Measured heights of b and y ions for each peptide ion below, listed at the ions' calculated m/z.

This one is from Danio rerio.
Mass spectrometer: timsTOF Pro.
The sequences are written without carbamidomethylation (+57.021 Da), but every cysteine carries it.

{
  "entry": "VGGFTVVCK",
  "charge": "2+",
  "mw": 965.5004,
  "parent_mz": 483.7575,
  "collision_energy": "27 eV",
  "masses": [214.119,307.143,361.187,406.212,462.235,505.280,561.303,606.328,753.396,810.418,820.402,867.439],
  "heights": [17,73,39,30,75,80,21,46,14,36,27,100],
  "ion": ["b3","y2","b4","y3","b5","y4","b6","y5","y6","y7","b8","y8"]
}

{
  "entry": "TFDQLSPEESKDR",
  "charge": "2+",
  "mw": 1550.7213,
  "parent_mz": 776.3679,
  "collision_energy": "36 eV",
  "masses": [249.123,290.146,364.150,492.209,505.273,605.293,634.315,692.325,763.358,860.411,918.420,947.443,1047.463,1060.527,1303.612],
  "heights": [51,37,58,78,75,48,25,46,84,66,27,100,28,66,46],
  "ion": ["b2","y2","b3","b4","y4","b5","y5","b6","y6","y7","b8","y8","b9","y9","y11"]
}

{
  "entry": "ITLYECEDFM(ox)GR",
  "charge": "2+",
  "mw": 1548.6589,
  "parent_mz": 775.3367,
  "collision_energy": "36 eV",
  "masses": [232.140,328.223,379.176,491.286,526.244,620.329,641.271,770.314,909.402,930.344,1059.387,1171.498,1222.450,1335.534],
  "heights": [46,52,98,85,100,83,22,91,91,98,50,89,24,43],
  "ion": ["y2","b3","y3","b4","y4","b5","y5","y6","b7","y7","y8","b9","y9","y10"]
}

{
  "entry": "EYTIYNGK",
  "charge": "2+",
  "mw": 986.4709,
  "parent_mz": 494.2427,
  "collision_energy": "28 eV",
  "masses": [293.113,318.177,481.241,594.325,695.372,858.436],
  "heights": [22,29,100,28,79,26],
  "ion": ["b2","y3","y4","y5","y6","y7"]
}

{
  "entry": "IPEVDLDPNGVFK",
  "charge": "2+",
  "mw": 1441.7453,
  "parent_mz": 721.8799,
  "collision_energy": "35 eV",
  "masses": [294.181,340.187,393.250,439.255,450.271,554.282,564.314,661.367,667.366,776.394,782.393,879.446,889.478,1004.505,1050.510,1103.573,1149.579,1232.616],
  "heights": [18,25,20,14,13,51,24,100,5,37,29,6,7,21,5,15,10,6],
  "ion": ["y2","b3","y3","b4","y4","b5","y5","y6","b6","y7","b7","b8","y8","y9","b10","y10","b11","y11"]
}

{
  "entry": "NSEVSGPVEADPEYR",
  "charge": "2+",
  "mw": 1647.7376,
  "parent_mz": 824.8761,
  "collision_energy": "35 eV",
  "masses": [202.082,331.125,338.182,430.193,517.225,564.278,574.247,679.305,750.342,770.368,879.384,978.453,1075.505,1132.527,1219.559],
  "heights": [66,100,36,96,14,31,56,75,11,11,12,11,54,11,40],
  "ion": ["b2","b3","y2","b4","b5","y4","b6","y5","y6","b8","y7","y8","y9","y10","y11"]
}